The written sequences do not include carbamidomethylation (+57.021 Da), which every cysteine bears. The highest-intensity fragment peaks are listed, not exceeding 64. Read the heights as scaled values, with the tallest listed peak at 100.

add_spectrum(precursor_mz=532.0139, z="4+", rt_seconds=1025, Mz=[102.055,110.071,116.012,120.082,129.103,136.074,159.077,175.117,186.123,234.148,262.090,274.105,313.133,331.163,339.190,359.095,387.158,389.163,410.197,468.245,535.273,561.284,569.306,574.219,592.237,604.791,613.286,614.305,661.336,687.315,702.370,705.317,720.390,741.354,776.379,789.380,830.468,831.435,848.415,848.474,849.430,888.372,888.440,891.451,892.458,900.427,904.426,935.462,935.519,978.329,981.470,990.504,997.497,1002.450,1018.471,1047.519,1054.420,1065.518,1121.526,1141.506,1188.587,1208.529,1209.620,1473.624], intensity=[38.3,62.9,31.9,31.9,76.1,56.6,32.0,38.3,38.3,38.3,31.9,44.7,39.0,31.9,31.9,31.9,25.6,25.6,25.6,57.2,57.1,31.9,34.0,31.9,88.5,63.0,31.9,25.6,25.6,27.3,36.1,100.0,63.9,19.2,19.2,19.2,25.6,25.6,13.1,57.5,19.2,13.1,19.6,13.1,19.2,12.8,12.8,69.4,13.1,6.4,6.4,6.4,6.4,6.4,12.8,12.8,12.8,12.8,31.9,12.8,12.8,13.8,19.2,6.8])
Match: SKDTCIVISGESGAGKTEASK
Conf.: 99%
Mods: only the fixed ones
Elemental formula: C86H149N25O35S
Calculated mass: 2124.0369 Da
Backbone bonds with an ion: 10 of 20
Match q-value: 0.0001
Protein match: Unconventional myosin-Id (MYO1D, G1SVB5)
Protein positions: 108-128
Organism: Oryctolagus cuniculus
Measured neutral mass: 2124.026 Da
Peak identities: 705.317 [b6], 592.237 [b5], 129.103 [y1-H2O], 935.462 [y10], 720.390 [y7], 604.791 [y13^2+], 468.245 [y10^2+], 535.273 [y5], 274.105 [SGE internal], 102.055 [imm. E], 186.123 [GK internal], 234.148 [y2], 702.370 [y7-H2O], 159.077 [AS internal], 331.163 [b3], 561.284 [y12^2+], 574.219 [b5-H2O], 1121.526 [y12], 687.315 [b6-H2O], 661.336 [y14^2+], 831.435 [y9-NH3], 981.470 [b20-NH3^2+]

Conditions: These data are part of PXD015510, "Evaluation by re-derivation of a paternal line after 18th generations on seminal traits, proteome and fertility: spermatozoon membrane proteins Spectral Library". Sample source (organism): Oryctolagus cuniculus cuniculus. The peptides come from proteins digested with trypsin. Instrument | TripleTOF 5600.